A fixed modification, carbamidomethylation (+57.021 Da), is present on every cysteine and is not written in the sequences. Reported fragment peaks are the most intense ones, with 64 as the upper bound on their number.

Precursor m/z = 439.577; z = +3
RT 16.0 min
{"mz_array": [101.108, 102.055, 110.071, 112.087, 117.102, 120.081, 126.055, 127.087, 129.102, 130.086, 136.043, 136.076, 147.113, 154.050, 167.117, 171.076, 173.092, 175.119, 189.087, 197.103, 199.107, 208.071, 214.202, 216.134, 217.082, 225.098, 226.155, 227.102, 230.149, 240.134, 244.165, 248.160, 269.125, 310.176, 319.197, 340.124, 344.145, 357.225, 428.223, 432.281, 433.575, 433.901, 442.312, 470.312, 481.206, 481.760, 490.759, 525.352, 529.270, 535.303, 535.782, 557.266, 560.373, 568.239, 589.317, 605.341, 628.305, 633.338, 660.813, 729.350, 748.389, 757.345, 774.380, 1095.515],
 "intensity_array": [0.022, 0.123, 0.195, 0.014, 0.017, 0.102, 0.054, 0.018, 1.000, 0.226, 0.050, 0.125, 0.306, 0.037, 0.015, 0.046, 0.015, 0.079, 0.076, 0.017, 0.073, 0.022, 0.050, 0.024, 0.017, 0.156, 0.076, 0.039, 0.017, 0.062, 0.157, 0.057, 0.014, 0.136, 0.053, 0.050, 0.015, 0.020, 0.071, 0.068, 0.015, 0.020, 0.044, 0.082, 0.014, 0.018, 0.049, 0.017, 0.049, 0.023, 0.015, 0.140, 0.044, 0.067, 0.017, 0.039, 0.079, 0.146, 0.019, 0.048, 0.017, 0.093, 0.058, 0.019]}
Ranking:
* ERAAEAEKLATK, 0.99
Modified residues: none; Molecular formula: C55H97N17O20; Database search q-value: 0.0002; Protein match: Drebrin-like protein (DPMN_098382, A0A9D4R6M6); Measured neutral mass: 1315.709 Da; Stretches of unproven order: E1-A4
Peak identities:
  101.108 immonium K
  102.055 a1
  112.087 immonium R-NH3
  129.102 y1-H2O
  130.086 y1-NH3
  147.113 y1
  230.149 y2-H2O
  248.160 y2
  269.125 b2-NH3
  319.197 y3
  428.223 b4
  432.281 y4
  433.575 precursor-H2O³⁺
  433.901 precursor-NH3³⁺
  490.759 b9-H2O²⁺
  529.270 a5
  557.266 b5
  560.373 y5
  628.305 b6
  729.350 a7
  757.345 b7

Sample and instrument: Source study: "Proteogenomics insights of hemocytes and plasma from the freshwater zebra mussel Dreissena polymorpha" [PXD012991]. Sample origin: Dreissena polymorpha. The digest was prepared with trypsin. Run on Q Exactive.